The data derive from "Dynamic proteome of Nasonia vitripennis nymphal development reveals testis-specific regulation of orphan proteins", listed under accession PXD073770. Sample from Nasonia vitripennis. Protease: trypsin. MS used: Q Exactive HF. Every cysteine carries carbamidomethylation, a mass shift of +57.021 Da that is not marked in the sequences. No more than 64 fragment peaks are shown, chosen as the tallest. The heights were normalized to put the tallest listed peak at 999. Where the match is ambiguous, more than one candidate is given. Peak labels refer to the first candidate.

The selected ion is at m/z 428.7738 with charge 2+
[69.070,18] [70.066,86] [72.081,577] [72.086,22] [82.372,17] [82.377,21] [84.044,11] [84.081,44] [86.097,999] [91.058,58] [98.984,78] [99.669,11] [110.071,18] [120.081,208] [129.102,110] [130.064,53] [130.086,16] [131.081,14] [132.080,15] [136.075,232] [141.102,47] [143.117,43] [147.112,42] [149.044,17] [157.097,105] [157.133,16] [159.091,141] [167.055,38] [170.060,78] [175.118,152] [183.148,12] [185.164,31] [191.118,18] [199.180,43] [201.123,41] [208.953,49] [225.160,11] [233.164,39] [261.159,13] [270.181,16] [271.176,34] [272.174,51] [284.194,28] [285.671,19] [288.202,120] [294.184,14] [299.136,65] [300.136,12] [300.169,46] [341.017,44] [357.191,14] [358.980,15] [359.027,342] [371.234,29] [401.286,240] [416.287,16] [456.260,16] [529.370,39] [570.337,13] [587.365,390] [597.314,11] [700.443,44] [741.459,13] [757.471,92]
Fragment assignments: y1 at 175.118, y2 at 288.202, y3 at 401.286, y4 at 587.365, y4++ at 294.184, y5 at 700.443, y6 at 757.471, b2 at 157.097, b3 at 270.181, b4 at 456.260, y2-NH3 at 271.176, y4-NH3 at 570.337, y4-NH3++ at 285.671, a2 at 129.102, int. IW-CO at 272.174, int. IW at 300.169, int. GIW at 357.191, V immonium at 72.081, L/I immonium at 86.097, W immonium at 159.091
Best match: VGIWLIR (99%)
Formula: C42H69N11O8; Calculated monoisotopic mass: 855.5331 Da; Precursor mass error: -0.0 ppm; Precursor neutral mass: 855.533 Da